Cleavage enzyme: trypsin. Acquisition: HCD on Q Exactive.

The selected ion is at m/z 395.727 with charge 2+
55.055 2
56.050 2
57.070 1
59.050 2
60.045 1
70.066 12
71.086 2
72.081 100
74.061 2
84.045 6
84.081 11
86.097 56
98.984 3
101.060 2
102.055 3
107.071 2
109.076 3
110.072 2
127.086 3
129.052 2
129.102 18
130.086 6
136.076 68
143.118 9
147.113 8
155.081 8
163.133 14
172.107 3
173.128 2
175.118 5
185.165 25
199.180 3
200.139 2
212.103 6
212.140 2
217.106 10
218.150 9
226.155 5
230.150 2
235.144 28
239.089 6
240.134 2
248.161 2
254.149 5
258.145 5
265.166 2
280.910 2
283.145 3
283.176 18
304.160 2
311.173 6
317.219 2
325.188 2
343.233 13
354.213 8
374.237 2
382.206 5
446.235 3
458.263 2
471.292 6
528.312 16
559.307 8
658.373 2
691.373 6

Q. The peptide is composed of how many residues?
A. It contains 8 residues.

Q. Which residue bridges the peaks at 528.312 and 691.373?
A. For a gap of 163.061, the match is tyrosine (Y), with residue mass 163.063.

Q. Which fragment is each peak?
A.
ion	m/z
y1	147.113
y2	218.150
y3	317.219
y4	374.237
y5	471.292
y6	528.312
y7	691.373
y1-H2O	129.102
y1-NH3	130.086
y2-H2O	200.139
a2	235.144
int GP-CO	127.086
int GP	155.081
int GPG	212.103
int PGV	254.149
int GPGV	311.173
int PGVA	325.188
immonium P	70.066
immonium V	72.081
immonium K-NH3	84.081
immonium Y	136.076

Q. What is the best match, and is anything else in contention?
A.
1) VYGPGVAK - high